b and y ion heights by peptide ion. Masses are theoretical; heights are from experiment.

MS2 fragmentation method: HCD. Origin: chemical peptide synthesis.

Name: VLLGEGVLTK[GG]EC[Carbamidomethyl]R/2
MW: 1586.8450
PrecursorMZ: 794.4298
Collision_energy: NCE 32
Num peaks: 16
175.119 15 y1
213.160 70 b2
326.244 6 b3
335.150 13 y2
464.192 13 y3
569.329 7 b6
631.812 7 y10^2
688.354 14 y11^2
706.330 29 y4
807.378 68 y5
920.462 100 y6
1019.530 20 y7
1076.552 79 y8
1205.594 30 y9
1262.616 93 y10
1375.700 52 y11

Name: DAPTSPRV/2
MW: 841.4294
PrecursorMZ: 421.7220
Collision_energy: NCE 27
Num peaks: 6
187.071 5 b2
328.690 100 y6^2
371.240 4 y3
458.272 13 y4
559.320 19 y5
656.373 24 y6

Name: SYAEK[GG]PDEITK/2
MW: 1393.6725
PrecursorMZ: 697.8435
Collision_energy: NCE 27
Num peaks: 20
147.113 5 y1
248.160 10 y2
251.103 35 b2
322.140 17 b3
361.245 5 y3
451.182 9 b4
472.756 12 y7^2
490.287 6 y4
537.277 10 y8^2
572.796 59 y9^2
605.314 2 y5
654.328 8 y10^2
693.320 25 b5
702.367 100 y6
944.505 34 y7
1034.443 2 b8
1073.547 25 y8
1144.584 42 y9
1147.527 5 b9
1248.574 4 b10

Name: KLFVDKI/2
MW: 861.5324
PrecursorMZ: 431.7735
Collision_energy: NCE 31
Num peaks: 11
132.102 55 y1
242.186 21 b2
260.197 62 y2
375.224 83 y3
389.255 17 b3
474.292 28 y4
488.323 17 b4
603.350 55 b5
621.361 100 y5
731.445 24 b6
734.445 45 y6

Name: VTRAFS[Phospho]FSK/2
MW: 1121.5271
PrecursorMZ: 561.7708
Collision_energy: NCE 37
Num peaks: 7
147.113 100 y1
201.123 39 b2
234.145 54 y2
357.224 12 b3
381.213 7 y3
428.262 6 b4
575.330 15 b5

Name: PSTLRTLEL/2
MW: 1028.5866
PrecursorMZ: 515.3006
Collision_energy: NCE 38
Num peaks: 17
132.102 26 y1
185.092 12 b2
261.145 1 y2
278.166 2 b5^2
286.140 3 b3
328.690 4 b6^2
385.232 2 b7^2
399.224 3 b4
449.753 3 b8^2
555.325 5 b5
631.377 10 y5
656.373 7 b6
744.461 13 y6
769.457 6 b7
845.509 42 y7
898.499 13 b8
932.541 100 y8

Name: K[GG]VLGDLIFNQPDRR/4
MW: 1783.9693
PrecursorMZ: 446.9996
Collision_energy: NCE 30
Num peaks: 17
166.114 2 y2^2
175.119 9 y1
331.220 16 y2
336.183 2 y5^2
342.214 15 b2
393.204 9 y6^2
455.298 4 b3
466.738 100 y7^2
512.319 2 b4
523.281 50 y8^2
543.300 2 y4
579.823 15 y9^2
627.346 16 b5
637.336 8 y10^2
665.847 40 y11^2
722.389 9 y12^2
740.430 19 b6

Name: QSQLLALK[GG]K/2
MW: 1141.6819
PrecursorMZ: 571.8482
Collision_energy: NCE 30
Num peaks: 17
147.113 14 y1
216.098 17 b2
344.156 14 b3
389.251 38 y2
457.241 8 b4
464.303 1 y7^2
502.335 39 y3
507.819 2 y8^2
570.325 2 b5
573.372 100 y4
641.362 2 b6
686.456 80 y5
754.446 1 b7
799.540 36 y6
927.599 16 y7
996.584 3 b8
1014.631 11 y8

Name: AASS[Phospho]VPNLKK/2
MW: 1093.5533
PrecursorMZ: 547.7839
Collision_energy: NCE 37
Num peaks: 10
143.081 33 b2
147.113 12 y1
230.114 4 b3
275.208 15 y2
300.197 9 y5^2
388.292 8 y3
502.335 5 y4
599.388 100 y5
698.456 11 y6
865.454 1 y7

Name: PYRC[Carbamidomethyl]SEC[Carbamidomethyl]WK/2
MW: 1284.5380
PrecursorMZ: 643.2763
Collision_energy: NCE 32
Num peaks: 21
147.113 81 y1
261.123 9 b2
332.647 3 b5^2
333.192 64 y2
397.169 14 b6^2
417.224 20 b3
477.184 65 b7^2
493.223 41 y3
513.218 8 y7^2
570.224 19 b8^2
577.255 6 b4
594.750 17 y8^2
622.265 11 y4
664.287 12 b5
709.297 5 y5
793.330 100 b6
869.328 17 y6
953.360 98 b7
1025.429 13 y7
1139.440 44 b8
1188.492 16 y8